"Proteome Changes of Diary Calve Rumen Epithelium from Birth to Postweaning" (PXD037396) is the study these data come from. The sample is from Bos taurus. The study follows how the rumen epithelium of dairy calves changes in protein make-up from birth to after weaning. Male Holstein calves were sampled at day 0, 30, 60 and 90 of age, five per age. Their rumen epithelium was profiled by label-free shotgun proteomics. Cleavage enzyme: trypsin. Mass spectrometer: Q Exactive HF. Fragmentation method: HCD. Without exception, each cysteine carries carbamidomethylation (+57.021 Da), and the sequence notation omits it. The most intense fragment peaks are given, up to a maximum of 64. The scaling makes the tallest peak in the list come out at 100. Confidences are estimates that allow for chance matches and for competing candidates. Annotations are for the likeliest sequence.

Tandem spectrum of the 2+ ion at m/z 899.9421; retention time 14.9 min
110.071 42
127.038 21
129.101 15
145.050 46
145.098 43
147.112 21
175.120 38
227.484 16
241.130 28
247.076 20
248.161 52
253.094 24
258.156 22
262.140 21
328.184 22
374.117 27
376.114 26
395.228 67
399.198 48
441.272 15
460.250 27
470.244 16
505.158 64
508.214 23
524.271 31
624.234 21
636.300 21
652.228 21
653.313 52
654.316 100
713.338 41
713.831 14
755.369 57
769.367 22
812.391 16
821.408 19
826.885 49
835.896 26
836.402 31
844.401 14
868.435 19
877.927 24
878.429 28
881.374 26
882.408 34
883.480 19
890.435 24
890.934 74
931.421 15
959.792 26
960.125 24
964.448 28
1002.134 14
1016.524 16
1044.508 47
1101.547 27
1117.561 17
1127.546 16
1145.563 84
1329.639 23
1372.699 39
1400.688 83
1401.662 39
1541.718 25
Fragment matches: y1 +K 147.112; y2 +D 262.140; y3 +H 399.198; y4 +A 470.244; y6 +PS 654.316; y7 +T 755.369; y14 1541.718; b2 +TR 258.156; b7 844.401; b8 +S 931.421; b9 +I 1044.508; b10 +T 1145.563; b12 +PS 1329.639; b13 +A 1400.688; b14^2 +H 769.367; b15^2 +D 826.885; y1-H2O 129.101; y6-H2O 636.300; y13-H2O^2 713.831; b2-NH3 241.130; b10-H2O 1127.546; a10 1117.561; prec-H2O^2 890.934; internal-HD 253.094; internal-PSAHD 508.214; imm(H) 110.071
Rank 1: TRPESICSITPSAHDK
Match confidence: near certain, 99%
Competing matches: n/a
Mods: only the fixed ones
Formula: C74H123N23O27S
Calculated mass: 1797.8679 Da
Mass error: +0.9 ppm
Matched intensity: 45%
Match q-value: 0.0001
Source protein: Pleckstrin homology domain containing A5 (PLEKHA5, A0A3Q1MKS3)
Location: 359-374
Observed mass: 1797.870 Da
Order taken from the database: T1-R2, P3-C7, P11-S12